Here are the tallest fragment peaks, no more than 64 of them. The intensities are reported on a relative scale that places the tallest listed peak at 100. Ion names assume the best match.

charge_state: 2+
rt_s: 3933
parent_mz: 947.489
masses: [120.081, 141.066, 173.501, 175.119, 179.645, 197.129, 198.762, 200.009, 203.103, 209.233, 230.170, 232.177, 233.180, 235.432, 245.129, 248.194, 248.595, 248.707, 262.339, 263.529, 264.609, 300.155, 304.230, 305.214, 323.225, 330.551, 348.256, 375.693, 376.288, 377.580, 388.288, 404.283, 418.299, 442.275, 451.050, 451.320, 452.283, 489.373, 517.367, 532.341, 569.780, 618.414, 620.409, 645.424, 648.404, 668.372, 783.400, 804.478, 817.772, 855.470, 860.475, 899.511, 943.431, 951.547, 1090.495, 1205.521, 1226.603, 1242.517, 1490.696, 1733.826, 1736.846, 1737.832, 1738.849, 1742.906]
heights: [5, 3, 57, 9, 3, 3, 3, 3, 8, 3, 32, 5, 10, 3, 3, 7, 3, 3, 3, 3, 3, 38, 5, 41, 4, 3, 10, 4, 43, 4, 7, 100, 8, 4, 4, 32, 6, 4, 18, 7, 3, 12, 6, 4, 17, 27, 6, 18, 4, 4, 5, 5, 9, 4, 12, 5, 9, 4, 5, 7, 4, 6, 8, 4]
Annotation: y1 +K(tmtpro) at 451.320, y3 +GC(cam) at 668.372, y4 +D at 783.400, y5 +C(cam) at 943.431, y6 +F at 1090.495, y7 +D at 1205.521, y10 +LTA at 1490.696, b1 +(tmtpro)-V at 404.283, b2 +L at 517.367, b3 +T at 618.414, b5 +AD at 804.478, b6 +F at 951.547, b8 +C(cam)D at 1226.603, a1 at 376.288, a2 at 489.373, immonium F at 120.081, cleaved tag at 305.214
First choice: (tmtpro)-VLTADFC(cam)DGC(cam)K(tmtpro)
Confidence: 99%
PTMs: a TMTpro tag on the N-terminus, carbamidomethylation on C7, carbamidomethylation on C10 and a TMTpro tag on K11
Theoretical neutral mass: 1892.9622 Da
Bond coverage: 9 of 10
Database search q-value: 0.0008
Protein: AarF domain containing kinase 5 (Adck5, G3V9I7)
Location: 379-389
Residues the ladder does not order: G9-C10

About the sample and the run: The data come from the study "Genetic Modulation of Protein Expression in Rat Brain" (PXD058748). Sample organism: Rattus norvegicus. Recorded for this sample: material: whole brain. Digestion: trypsin. The peptide ions were fragmented by HCD; the mass spectrometer was Orbitrap Fusion.